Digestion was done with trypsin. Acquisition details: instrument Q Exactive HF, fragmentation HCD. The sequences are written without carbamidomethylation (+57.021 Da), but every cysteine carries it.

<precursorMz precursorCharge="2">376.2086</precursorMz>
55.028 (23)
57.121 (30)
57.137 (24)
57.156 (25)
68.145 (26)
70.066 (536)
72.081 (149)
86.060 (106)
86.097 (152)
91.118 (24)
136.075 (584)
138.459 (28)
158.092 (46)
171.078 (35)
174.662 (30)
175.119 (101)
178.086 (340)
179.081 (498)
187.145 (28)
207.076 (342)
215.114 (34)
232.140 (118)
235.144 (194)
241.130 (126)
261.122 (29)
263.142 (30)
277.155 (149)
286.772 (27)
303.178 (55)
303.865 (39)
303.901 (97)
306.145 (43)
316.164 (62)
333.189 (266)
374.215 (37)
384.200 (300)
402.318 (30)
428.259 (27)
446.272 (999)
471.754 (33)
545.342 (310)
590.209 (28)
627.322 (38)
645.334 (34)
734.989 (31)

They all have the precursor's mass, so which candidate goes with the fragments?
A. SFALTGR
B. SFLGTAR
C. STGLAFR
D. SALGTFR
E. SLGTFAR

Option A. Matched ions (b and y): 5 for A, 1 for B, 1 for C, 1 for D and 1 for E.

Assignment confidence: 95%
Peak identities: y1 at 175.119; y2 at 232.140; y3 at 333.189; y4 at 446.272; b3 at 306.145; y1-NH3 at 158.092; y2-NH3 at 215.114; y3-NH3 at 316.164; y4-H2O at 428.259; imm. L/I at 86.097